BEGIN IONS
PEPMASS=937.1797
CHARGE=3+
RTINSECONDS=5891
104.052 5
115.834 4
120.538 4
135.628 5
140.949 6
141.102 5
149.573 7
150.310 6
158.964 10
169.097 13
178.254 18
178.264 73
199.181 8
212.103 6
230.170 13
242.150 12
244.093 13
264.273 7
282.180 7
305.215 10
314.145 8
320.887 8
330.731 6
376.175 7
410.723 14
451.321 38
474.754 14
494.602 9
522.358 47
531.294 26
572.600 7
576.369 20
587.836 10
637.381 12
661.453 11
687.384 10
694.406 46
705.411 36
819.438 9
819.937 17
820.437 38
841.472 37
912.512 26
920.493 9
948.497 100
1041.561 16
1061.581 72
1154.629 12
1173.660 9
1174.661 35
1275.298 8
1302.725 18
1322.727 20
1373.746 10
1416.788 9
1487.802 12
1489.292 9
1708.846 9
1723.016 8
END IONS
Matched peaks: {"y1": 451.321, "y2": 522.358, "y3": 637.381, "y4": 694.406, "y5": 841.472, "y6": 912.512, "y7": 1041.561, "y8": 1154.629, "y10": 1322.727, "b3": 576.369, "b4": 705.411, "b5": 820.437, "b6": 948.497, "b7": 1061.581, "b8": 1174.661, "b9": 1302.725, "b11": 1487.802, "internal PA-CO": 141.102, "internal PA": 169.097, "internal NP": 212.103, "internal QI": 242.150, "internal DQ": 244.093, "internal PAL": 282.180, "internal QAN": 314.145, "cleaved tag": 305.215}
First choice: (+304.21)-GTLEDQIIQANPALEAFGN(+0.98)AK(+304.21) - 99%
Modified residues: a TMTpro tag on the N-terminus, deamidation on N19 and a TMTpro tag on K21 | Elemental formula: C112[13C]14H203N27[15N]4O40 | Monoisotopic mass: 2808.5155 Da | Precursor mass error: +0.6 ppm | Share of listed intensity explained: 63% | Backbone bonds with an ion: 16 of 20 | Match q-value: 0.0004 | Measured neutral mass: 2808.517 Da | Residues the ladder does not order: G1-L3, A10-N11, P12-A13

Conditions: Sample from Mus musculus. Peptides were produced with trypsin as the protease. Spectra were recorded on Orbitrap Fusion Lumos using HCD fragmentation.